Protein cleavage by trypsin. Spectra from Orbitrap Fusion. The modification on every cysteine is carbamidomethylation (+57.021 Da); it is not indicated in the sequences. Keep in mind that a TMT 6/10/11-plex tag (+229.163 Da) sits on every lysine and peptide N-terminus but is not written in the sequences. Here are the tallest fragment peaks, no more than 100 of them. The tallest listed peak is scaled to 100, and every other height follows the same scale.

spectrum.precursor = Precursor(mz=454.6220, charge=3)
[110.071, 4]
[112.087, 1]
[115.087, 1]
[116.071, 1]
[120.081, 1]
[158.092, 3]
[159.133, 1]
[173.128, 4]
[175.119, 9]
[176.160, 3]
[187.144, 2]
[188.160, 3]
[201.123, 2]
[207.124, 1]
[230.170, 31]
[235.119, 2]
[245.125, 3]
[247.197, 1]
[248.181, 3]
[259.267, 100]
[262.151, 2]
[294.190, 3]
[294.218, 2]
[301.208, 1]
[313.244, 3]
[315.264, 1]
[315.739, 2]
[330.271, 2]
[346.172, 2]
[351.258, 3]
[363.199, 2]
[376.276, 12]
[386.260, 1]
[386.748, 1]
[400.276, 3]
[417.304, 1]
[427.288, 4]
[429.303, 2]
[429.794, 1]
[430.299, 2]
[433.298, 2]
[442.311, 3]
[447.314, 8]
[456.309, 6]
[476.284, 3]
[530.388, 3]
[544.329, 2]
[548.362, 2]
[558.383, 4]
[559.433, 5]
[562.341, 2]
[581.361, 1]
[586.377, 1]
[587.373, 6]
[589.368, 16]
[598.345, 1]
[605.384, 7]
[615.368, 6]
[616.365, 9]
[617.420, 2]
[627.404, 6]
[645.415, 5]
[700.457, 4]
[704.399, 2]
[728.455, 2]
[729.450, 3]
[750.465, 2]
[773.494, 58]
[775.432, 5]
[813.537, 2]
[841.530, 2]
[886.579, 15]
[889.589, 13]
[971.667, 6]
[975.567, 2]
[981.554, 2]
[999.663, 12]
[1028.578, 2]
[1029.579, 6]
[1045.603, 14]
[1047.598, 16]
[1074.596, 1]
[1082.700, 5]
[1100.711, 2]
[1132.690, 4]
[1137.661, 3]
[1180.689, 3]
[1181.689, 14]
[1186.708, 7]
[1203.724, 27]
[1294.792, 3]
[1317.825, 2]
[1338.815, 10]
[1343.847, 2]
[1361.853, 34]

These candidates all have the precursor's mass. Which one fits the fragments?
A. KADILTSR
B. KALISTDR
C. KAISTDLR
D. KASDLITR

It's A: KADILTSR. Matched fragment ions of the b and y series: 12 for A, 5 for B, 5 for C and 4 for D.

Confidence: very high, 99%
Fragment annotation:
immonium R-NH3 112.087
y1-NH3 158.092
y1 175.119
tag ion 230.170
y2-NH3 245.125
y2 262.151
b1++ 294.218
y3-NH3 346.172
y3 363.199
y4 476.284
a1 559.433
y5 589.368
y6 704.399
b3 773.494
y7 775.432
b4 886.579
a5 971.667
b5 999.663
b6-H2O 1082.700
b6 1100.711
precursor 1361.853